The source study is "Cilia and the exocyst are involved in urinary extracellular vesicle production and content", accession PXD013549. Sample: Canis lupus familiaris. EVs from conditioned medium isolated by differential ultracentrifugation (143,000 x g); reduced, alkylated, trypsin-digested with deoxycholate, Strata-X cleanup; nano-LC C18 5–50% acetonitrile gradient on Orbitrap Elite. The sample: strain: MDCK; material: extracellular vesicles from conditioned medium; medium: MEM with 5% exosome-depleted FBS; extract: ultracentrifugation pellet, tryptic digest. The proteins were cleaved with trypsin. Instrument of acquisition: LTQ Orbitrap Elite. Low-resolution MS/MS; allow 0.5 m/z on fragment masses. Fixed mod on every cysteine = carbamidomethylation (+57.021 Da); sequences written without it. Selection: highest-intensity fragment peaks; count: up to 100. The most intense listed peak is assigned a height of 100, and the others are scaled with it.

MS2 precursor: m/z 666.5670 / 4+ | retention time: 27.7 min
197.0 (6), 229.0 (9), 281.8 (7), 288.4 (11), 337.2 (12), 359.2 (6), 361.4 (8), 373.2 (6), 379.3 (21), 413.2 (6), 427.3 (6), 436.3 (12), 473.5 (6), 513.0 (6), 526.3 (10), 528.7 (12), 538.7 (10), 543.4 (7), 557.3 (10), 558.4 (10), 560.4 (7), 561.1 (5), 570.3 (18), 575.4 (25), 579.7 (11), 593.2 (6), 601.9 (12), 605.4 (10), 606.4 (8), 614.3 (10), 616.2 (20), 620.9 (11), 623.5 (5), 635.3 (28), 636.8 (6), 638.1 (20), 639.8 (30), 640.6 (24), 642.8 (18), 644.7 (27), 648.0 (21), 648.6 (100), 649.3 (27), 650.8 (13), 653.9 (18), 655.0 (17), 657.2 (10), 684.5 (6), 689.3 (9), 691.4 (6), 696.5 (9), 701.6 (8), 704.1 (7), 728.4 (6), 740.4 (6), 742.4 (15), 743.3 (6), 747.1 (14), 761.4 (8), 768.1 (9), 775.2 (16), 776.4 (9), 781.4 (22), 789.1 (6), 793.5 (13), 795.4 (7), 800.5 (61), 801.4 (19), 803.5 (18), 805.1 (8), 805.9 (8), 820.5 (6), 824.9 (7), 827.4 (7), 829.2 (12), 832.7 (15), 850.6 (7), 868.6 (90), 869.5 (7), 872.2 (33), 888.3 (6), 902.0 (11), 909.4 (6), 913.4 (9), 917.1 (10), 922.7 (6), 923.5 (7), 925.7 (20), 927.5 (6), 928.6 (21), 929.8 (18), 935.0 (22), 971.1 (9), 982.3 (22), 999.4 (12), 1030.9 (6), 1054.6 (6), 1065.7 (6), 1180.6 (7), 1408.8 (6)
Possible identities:
1. ADRESAAVKPTENNEEESTSKQDK (very strong)
Bond coverage: 8 of 23
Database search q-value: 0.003
Neutral mass: 2662.239 Da
Residues the ladder does not order: A1-A7, P10-E12, S18-T19, S20-K24
Peak identities: 373.2 is y3-17 | 526.3 is y9(2+) | 605.4 is y5 | 689.3 is y6-17 | 742.4 is b14(2+) | 793.5 is y7 | 800.5 is b8 | 801.4 is b8 13C | 868.6 is y15(2+) | 923.5 is y16-18(2+) | 928.6 is b9 | 982.3 is y17(2+) | 1180.6 is y10 | 1408.8 is y12